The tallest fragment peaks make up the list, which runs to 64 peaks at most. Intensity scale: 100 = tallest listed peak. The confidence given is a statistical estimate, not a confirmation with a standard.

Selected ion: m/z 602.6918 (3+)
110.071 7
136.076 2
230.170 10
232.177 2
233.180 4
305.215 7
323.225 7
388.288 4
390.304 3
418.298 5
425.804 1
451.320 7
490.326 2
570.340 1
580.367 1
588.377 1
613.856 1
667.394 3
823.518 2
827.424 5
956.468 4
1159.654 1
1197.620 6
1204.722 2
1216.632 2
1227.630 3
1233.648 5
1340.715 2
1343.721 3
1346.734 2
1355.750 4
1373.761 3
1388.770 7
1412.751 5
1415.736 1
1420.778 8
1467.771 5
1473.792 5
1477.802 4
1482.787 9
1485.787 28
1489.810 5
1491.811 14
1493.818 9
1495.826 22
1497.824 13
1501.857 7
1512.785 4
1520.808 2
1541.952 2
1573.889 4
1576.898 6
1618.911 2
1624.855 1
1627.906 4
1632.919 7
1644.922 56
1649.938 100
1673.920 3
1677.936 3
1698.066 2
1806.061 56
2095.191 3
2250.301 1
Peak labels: 305.215 -> cleaved tag | 390.304 -> a1 | 418.298 -> b1 | 425.804 -> b2++ | 451.320 -> y1 | 490.326 -> b3++ | 570.340 -> b4++ | 580.367 -> y2 | 613.856 -> b5++ | 667.394 -> y3 | 827.424 -> y4 | 956.468 -> y5 | 1355.750 -> b6 | 1388.770 -> y6 | 1806.061 -> precursor
Peptide matches:
- [+304.2071]-IK[+304.2071]EC[+57.0215]SEK[+304.2071] 90%
Mods: a TMTpro tag on the N-terminus, a TMTpro tag on K2, carbamidomethylation on C4 and a TMTpro tag on K7; Elemental formula: C60[13C]21H139N13[15N]6O23S; Precursor mass error: -0.2 ppm; Matched intensity: 21%; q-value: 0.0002; Organism: Rattus norvegicus; Neutral mass: 1805.054 Da; Residues whose order the peaks leave open: none

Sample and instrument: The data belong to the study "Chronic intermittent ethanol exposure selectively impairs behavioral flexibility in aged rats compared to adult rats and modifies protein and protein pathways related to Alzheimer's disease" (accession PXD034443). Species: Rattus norvegicus. Conditions of this sample: material: hippocampus; time: young adult (8 weeks old at start); tmt mix: ethanol gavage and water gavage rats; fraction: 9. The proteins had been digested by trypsin. Spectrometer: Q Exactive HF.